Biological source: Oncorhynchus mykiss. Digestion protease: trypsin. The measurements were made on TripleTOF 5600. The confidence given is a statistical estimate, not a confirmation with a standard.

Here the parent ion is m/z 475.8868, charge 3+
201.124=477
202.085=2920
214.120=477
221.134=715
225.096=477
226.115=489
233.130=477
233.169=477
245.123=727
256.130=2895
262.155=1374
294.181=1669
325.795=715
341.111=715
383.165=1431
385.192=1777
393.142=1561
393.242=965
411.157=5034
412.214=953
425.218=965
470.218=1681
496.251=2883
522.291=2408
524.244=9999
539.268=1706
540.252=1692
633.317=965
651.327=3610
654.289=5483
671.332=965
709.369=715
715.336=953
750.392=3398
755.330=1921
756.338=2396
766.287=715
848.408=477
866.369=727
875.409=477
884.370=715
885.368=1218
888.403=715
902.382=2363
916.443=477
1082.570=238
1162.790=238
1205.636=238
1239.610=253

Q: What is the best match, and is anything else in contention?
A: HSDAIFTDNYSR (0.99)

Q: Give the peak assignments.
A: y2 = 262.155 | y3 = 425.218 | y4 = 539.268 | y5 = 654.289 | y6 = 755.330 | y7 = 902.382 | b2 = 225.096 | b4 = 411.157 | b5 = 524.244 | y2-NH3 = 245.123 | y7-NH3 = 885.368 | a4 = 383.165 | a5 = 496.251 | prec-NH3^3 = 470.218 | DNY internal = 393.142

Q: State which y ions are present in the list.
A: y2, y3, y4, y5, y6 and y7.

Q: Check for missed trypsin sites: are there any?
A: None.

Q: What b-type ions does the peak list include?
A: b2, b4 and b5.

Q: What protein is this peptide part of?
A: Vasoactive intestinal peptide (vip, P84772), residues 1 to 12; number of other genes with the same peptide: 6.